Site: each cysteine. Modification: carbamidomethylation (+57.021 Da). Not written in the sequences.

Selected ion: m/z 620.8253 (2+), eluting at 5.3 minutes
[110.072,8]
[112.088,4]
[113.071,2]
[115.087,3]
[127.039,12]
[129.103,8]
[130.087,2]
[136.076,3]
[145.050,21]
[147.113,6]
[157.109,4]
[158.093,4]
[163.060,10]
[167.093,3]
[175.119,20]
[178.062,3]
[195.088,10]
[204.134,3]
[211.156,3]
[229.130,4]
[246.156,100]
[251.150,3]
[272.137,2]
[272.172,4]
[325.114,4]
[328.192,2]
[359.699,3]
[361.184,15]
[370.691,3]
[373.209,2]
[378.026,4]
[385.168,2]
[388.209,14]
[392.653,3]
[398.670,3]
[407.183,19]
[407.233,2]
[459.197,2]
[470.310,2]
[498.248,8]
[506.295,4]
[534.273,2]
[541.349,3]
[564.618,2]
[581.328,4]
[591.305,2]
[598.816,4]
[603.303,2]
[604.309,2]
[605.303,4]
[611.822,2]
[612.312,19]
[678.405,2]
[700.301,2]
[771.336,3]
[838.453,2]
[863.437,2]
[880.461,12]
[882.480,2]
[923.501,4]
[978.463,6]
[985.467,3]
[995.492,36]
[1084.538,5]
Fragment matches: y1 +R 175.119 | y2 +A 246.156 | y3 +D 361.184 | y6 +HSD 700.301 | y7 +A 771.336 | y9 +TI 985.467 | y10 +V 1084.538 | b4 470.310 | b5 +A 541.349 | b6 +H 678.405 | b8 +SD 880.461 | b9 +D 995.492 | b9 2+ 498.248 | y1-H2O 157.109 | y1-NH3 158.093 | y2-NH3 229.130 | b8-NH3 863.437 | b9-NH3 978.463 | precursor-H2O 2+ 611.822 | precursor-NH3 2+ 612.312 | imm H 110.072 | imm R-NH3 112.088
Likeliest peptide: RVTIAHSDDAR
Est. probability: 0.99
Calculated mass: 1239.6320 Da; Bond coverage: 8 of 10; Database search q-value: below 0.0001; Taxon: Chlamydomonas reinhardtii; Stretches of unproven order: T3-I4, S7-D8

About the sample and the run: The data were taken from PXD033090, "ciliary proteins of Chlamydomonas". In terms of species, the sample is from Chlamydomonas reinhardtii. Recorded for this sample: strain: 21gr (CC-1690, mt+); genotype: wild type; material: cilia. For digestion, trypsin was used. How were the spectra acquired? On Q Exactive HF, using HCD.